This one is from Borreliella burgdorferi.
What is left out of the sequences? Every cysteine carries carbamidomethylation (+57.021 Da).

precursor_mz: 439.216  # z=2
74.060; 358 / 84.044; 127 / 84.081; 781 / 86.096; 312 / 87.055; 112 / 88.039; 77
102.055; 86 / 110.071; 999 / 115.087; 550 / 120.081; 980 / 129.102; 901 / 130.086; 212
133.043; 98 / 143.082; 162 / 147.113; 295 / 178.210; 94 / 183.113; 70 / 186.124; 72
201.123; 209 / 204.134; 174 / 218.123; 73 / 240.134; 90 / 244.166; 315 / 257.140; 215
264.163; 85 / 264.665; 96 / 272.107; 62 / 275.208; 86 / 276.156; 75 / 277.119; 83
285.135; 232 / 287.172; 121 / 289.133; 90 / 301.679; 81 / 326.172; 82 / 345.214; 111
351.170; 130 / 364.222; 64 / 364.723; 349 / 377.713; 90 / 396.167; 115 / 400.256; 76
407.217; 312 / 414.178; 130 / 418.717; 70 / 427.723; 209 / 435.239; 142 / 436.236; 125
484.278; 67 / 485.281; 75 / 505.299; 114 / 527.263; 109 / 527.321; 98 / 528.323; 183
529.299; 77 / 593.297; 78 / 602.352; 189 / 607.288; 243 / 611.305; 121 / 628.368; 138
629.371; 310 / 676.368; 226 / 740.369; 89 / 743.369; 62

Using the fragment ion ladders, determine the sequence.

The neutral mass calculated from the precursor m/z 439.216 and charge 2+ is 876.417 Da.

y series, reading in from the C-terminus, initial value water plus a proton (19.018):
y1 147.113: +128.095 = K
y2 204.134: +57.021 = G
y3 351.170: +147.036 = M(+15.99)
y5 593.297: +242.127 = a gap that could be E + L/I, or K + N
y6 740.369: +147.072 = F
Last y ion to whole peptide (MH+): 137.06 = H

b ions: N-terminus first, starting mass one proton (1.007):
b2 285.135: +284.128 = a gap that could be F + H
b3 414.178: +129.043 = E
b4 527.263: +113.085 = L/I
MH+ less water exceeds the last b ion by 332.15, corresponding to a stretch of undetermined residues

HFEIM[Oxidation]GK matches; calculated mass 876.416 Da. Caveat: nothing in these steps tells L from I.

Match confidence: 99%
Peaks accounted for: y1 +K at 147.113; y2 +G at 204.134; y3 +M[Oxidation] at 351.170; y5 +EI at 593.297; y6 +F at 740.369; b2 +HF at 285.135; b3 +E at 414.178; b4 +I at 527.263; y1-H2O at 129.102; y1-NH3 at 130.086; y2-H2O at 186.124; y3-CH4SO at 287.172; y4-CH4SO at 400.256; y5-CH4SO at 529.299; y6-CH4SO at 676.368; b3-H2O at 396.167; a2 at 257.140; prec-CH4SO++ at 407.217; Imm-E-H2O at 84.044; Imm-K-NH3 at 84.081; Imm-L/I at 86.096; Imm-E at 102.055; Imm-H at 110.071; Imm-F at 120.081